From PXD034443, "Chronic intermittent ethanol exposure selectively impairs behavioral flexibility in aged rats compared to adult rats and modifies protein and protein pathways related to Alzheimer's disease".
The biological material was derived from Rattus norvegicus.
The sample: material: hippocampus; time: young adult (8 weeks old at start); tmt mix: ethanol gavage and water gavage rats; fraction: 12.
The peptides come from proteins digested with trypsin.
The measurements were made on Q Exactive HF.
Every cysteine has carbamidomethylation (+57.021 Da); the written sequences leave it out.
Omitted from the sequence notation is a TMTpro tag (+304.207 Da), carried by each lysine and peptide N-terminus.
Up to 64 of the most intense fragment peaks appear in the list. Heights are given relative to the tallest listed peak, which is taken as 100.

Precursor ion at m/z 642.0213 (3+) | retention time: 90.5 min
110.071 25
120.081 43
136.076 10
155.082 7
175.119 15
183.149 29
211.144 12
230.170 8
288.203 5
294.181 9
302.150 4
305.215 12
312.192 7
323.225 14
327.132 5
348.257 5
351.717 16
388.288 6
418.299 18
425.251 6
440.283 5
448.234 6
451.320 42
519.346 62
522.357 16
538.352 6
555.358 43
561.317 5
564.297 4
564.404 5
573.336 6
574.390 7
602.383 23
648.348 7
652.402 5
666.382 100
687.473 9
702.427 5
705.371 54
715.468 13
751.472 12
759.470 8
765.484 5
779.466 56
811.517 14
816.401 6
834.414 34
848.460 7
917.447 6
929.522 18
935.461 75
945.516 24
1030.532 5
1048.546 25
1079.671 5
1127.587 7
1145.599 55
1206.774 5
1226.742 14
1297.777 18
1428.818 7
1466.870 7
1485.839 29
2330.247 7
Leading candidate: TLM[Oxidation]LPLTEGSLCLR [0.95]
Modifications: oxidation on M3
Molecular formula: C77[13C]7H147N19[15N]2O25S2
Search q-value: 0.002
Observed mass: 1923.042 Da
Explained peaks: 175.119 (y(1)), 183.149 (int. LP-CO), 211.144 (int. LP), 288.203 (y(2)), 294.181 (int. PLT-H2O), 305.215 (tag ion), 312.192 (int. PLT), 448.234 (y(3)), 519.346 (b(2)), 561.317 (y(4)), 564.297 (y(10)-H2O++), 602.383 (b(3)-CH4SO), 648.348 (y(5)), 666.382 (b(3)), 705.371 (y(6)), 715.468 (b(4)-CH4SO), 751.472 (a(4)), 779.466 (b(4)), 816.401 (y(7)-H2O), 834.414 (y(7)), 917.447 (y(8)-H2O), 935.461 (y(8)), 1030.532 (y(9)-H2O), 1048.546 (y(9)), 1127.587 (y(10)-H2O), 1145.599 (y(10))